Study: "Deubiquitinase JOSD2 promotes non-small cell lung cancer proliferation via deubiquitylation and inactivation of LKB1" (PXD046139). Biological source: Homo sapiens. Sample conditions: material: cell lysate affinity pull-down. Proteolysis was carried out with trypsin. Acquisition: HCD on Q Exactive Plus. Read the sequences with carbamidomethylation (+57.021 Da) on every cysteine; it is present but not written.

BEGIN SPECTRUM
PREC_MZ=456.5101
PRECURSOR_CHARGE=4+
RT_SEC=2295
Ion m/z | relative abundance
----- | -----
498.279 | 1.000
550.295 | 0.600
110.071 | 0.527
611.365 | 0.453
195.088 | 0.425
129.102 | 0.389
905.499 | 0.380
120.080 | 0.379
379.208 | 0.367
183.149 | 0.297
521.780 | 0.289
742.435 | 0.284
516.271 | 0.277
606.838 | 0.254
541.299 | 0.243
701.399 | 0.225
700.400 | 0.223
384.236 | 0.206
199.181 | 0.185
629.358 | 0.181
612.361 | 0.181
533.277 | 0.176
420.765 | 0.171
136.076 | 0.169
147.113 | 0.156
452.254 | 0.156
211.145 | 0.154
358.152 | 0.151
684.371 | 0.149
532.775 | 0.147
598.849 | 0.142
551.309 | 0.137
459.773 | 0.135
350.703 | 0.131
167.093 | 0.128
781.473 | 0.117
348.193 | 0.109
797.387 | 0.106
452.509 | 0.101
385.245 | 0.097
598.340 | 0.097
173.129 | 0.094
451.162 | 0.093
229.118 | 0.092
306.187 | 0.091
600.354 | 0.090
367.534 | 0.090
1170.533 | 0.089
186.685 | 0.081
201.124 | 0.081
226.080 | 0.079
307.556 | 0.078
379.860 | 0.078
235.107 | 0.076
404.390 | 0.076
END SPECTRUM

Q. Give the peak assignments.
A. 379.208 = y3 +GFR, 516.271 = y4 +H, 629.358 = y5 +I, 742.435 = y6 +L, 905.499 = y7 +Y, 521.780 = y8²⁺ +H, 348.193 = y8³⁺, 550.295 = y9²⁺ +G, 606.838 = y10²⁺ +L, 384.236 = b3 +RVQ, 498.279 = b4 +N, 611.365 = b5 +L, 306.187 = b5²⁺, 781.473 = b7 +LG, 459.773 = b8²⁺ +H, 541.299 = b9²⁺ +Y, 120.080 = b2-NH3²⁺, 452.254 = parent-NH3⁴⁺, 167.093 = internal-GH-CO, 195.088 = internal-GH, 358.152 = internal-GHY, 110.071 = Imm-H, 136.076 = Imm-Y, 452.509 = parent-NH3⁴⁺ iso1

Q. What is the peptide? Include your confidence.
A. {"RVQNLLGHYLIHGFR": 0.99}

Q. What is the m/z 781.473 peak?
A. m/z 781.473 represents b7, namely the first 7 residues (RVQNLLG), charge 1+.

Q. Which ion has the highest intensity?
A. Identity of m/z 498.279: b4 - the first 4 residues (RVQN), charge 1+.

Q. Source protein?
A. tRNA (34-2'-O)-methyltransferase regulator WDR6 (WDR6, Q9NNW5), residues 55 to 69.